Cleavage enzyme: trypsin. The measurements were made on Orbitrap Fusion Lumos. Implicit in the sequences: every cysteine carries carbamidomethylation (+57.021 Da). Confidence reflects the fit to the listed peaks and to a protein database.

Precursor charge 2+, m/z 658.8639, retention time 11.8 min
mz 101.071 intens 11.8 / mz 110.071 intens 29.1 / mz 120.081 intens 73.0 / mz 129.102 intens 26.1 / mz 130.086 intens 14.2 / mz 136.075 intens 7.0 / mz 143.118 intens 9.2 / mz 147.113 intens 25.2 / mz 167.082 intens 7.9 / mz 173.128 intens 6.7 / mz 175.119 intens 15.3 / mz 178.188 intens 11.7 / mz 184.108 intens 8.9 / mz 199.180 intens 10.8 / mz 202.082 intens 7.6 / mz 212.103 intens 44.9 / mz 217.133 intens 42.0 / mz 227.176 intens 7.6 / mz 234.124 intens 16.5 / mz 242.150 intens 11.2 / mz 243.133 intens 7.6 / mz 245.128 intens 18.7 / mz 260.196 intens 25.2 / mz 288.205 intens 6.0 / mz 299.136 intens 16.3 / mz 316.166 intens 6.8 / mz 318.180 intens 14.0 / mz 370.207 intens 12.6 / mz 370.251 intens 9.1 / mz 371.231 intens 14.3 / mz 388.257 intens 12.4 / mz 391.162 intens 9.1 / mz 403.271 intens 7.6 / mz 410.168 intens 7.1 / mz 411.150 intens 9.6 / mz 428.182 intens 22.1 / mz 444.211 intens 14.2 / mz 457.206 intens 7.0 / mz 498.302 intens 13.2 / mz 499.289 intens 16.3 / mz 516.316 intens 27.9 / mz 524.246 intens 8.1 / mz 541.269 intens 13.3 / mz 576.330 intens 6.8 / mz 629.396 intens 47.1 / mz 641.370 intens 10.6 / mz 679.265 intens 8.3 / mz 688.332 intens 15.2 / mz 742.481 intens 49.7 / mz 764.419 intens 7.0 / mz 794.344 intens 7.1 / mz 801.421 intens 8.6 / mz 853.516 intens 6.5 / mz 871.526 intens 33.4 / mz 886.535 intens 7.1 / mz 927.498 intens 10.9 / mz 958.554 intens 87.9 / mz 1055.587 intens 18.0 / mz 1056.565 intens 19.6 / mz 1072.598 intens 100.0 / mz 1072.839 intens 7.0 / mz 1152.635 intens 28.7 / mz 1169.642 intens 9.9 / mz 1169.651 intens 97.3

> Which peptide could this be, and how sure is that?
- FPNSELLQQLK [0.99]

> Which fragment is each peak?
1072.598 y_9, 1169.651 y_10, 958.554 y_8, 120.081 imm(F), 742.481 y_6, 629.396 y_5, 212.103 internal PN, 217.133 a_2, 871.526 y_7, 1152.635 y_10-NH3, 516.316 y_4, 129.102 y_1-H2O, 147.113 y_1, 260.196 y_2, 245.128 b_2, 1055.587 y_9-NH3, 299.136 internal PNS, 499.289 y_4-NH3, 688.332 b_6, 371.231 y_3-NH3, 444.211 internal NSEL, 130.086 y_1-NH3, 498.302 y_4-H2O, 370.207 internal LQQ, 388.257 y_3, 101.071 imm(Q), 242.150 internal LQ, 199.180 internal LL-CO, 184.108 internal PN-CO, 801.421 b_7, 243.133 internal EL, 202.082 internal NS, 227.176 internal LL, 576.330 y_10-H2O++, 853.516 y_7-H2O

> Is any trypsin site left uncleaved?
There are none.

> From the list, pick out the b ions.
b2, b6 and b7.

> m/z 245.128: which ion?
Assignment for m/z 245.128: b_2, i.e. the first 2 residues (FP), charge 1+.